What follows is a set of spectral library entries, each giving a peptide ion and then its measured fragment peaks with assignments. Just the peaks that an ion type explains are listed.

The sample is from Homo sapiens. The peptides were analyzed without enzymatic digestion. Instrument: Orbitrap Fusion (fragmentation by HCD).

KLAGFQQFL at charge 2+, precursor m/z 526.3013
84.044;29 imm Q-NH3 / 84.080;100 imm K-NH3 / 86.096;98 imm L/I / 101.071;17 imm Q / 120.081;90 imm F /
132.102;38 y(1) / 276.134;5 internal-AGF / 279.171;20 y(2) / 313.223;5 b(3) / 370.245;4 b(4) /
387.219;4 b(7)^2 / 389.219;3 y(3)-H2O / 407.229;3 y(3) / 460.755;22 b(8)^2 / 517.281;4 y(4)-H2O /
517.313;11 b(5) / 535.287;4 y(4) / 645.372;15 b(6) / 755.422;4 b(7)-H2O / 756.409;5 b(7)-NH3 /
773.432;34 b(7) / 903.478;4 b(8)-NH3 / 920.504;25 b(8)
Match confidence: 0.99